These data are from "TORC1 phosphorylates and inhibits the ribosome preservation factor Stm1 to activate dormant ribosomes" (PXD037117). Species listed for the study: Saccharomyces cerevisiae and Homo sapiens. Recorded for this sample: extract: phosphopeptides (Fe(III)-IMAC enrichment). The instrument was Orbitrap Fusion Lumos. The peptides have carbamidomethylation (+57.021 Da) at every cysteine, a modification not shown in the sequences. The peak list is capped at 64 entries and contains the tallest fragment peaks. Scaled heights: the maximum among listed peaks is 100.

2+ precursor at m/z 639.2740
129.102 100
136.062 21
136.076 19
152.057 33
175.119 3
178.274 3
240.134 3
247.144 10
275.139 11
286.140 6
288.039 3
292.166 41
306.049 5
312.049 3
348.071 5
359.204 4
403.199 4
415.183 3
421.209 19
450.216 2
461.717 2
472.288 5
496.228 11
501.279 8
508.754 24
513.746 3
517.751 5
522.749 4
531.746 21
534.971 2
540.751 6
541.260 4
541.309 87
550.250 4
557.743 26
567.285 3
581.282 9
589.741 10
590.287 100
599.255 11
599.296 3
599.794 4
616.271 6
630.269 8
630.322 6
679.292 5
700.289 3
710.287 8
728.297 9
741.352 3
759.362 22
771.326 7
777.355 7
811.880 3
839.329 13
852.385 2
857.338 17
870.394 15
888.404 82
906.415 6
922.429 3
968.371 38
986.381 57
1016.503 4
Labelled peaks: prec-H3PO4^2+ at 590.287; y8-H3PO4 at 888.404; y8 at 986.381; b2 at 292.166; y8-H2O at 968.371; y9^2+ at 557.743; y9-H3PO4^2+ at 508.754; y7-H3PO4 at 759.362; b9-H3PO4^2+ at 531.746; Imm-Y at 136.076; b3 at 421.209; y7 at 857.338; y7-H2O at 839.329; y5 at 599.255; b2-NH3 at 275.139; b8-H3PO4^2+ at 496.228; y6 at 728.297; prec-H2O^2+ at 630.269; y6-H2O at 710.287; y5-H3PO4 at 501.279; y6-H3PO4 at 630.322; b5 at 679.292; b4 at 550.250; b3-H2O at 403.199; y9-H3PO4 at 1016.503; b7 at 922.429; b7^2+ at 461.717
Best hit: YKEEESRS[+79.9663]AV (confident)
Monoisotopic mass: 1276.5337 Da; Mass error: -0.2 ppm; Explained intensity: 59%; Bonds covered: 6 of 9; Precursor neutral mass: 1276.533 Da